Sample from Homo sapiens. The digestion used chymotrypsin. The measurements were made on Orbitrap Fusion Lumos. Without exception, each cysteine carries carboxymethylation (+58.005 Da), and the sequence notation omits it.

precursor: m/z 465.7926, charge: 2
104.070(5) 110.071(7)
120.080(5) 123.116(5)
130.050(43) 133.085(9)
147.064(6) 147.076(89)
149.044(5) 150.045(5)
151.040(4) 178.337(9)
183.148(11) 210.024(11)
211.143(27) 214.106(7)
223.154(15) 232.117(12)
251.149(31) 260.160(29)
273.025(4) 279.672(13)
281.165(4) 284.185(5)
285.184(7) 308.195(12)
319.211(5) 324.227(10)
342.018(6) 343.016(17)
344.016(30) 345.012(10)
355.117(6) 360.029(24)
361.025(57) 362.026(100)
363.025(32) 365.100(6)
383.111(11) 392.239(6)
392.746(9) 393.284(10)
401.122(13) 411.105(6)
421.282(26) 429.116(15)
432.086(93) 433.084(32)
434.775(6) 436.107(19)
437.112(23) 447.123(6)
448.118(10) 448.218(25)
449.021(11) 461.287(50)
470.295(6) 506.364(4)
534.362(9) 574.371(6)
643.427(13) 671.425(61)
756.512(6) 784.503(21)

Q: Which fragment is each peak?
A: y1 at 147.076, b6 at 671.425, b4 at 461.287, y1-NH3 at 130.050, b2 at 251.149, y2 at 260.160, internal-LPLP at 421.282, b7 at 784.503, a2 at 223.154, b5++ at 279.672, a6 at 643.427, internal-PLP at 308.195, internal-LPL at 324.227, internal-PLPLL at 534.362, H immonium at 110.071, y4 at 470.295, a7 at 756.512

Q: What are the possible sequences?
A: HLPLPLLQ (0.99)

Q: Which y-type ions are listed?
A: y1, y2 and y4.

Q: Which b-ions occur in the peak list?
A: b2, b4, b5, b6 and b7.